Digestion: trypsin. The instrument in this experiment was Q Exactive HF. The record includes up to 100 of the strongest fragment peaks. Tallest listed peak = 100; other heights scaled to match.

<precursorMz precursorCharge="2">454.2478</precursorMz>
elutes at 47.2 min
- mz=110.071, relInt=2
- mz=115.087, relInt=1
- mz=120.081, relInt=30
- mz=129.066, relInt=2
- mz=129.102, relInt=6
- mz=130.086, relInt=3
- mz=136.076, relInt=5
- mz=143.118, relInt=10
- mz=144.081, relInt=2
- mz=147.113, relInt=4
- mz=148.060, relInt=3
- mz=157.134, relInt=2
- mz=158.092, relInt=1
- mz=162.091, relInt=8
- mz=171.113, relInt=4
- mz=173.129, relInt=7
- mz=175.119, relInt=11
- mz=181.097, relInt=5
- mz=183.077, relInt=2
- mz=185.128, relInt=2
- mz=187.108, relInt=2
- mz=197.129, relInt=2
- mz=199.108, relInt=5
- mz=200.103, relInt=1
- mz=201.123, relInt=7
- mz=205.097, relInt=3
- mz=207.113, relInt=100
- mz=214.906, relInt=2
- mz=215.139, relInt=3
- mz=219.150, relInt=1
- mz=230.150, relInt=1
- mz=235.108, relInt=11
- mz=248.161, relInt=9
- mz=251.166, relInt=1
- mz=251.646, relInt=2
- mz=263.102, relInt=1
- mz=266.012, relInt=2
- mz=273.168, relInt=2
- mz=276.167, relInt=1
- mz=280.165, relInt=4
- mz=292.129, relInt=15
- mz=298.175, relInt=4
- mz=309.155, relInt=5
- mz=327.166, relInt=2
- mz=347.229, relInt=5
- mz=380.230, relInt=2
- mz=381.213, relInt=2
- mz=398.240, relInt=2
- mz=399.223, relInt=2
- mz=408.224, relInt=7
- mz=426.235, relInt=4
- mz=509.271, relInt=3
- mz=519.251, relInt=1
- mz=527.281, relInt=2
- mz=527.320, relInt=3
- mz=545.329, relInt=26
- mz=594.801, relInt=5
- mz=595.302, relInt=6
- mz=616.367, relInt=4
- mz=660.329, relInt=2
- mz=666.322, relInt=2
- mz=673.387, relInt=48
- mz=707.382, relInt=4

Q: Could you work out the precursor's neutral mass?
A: Neutral mass: 906.481 Da; formula: (m/z − 1.00728) × 2.

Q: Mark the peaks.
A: 120.081 is imm. F, 129.066 is int. GA, 129.102 is y1-H2O, 130.086 is y1-NH3, 147.113 is y1, 171.113 is int. PT-CO, 173.129 is int. TV-CO, 181.097 is int. PT-H2O, 199.108 is int. PT, 201.123 is int. TV, 205.097 is int. FG, 207.113 is a2, 230.150 is y2-H2O, 235.108 is b2, 248.161 is y2, 273.168 is y5++, 280.165 is int. PTV-H2O, 292.129 is b3, 298.175 is int. PTV, 327.166 is int. GAPT, 347.229 is y3, 399.223 is int. PTVT, 527.320 is y5-H2O, 545.329 is y5, 616.367 is y6, 660.329 is b7, 673.387 is y7

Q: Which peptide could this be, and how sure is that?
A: SFGAPTVTK, probability 99%

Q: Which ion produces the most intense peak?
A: Peak at m/z 207.113, assigned a2: the first 2 residues (SF), charge 1+, minus CO.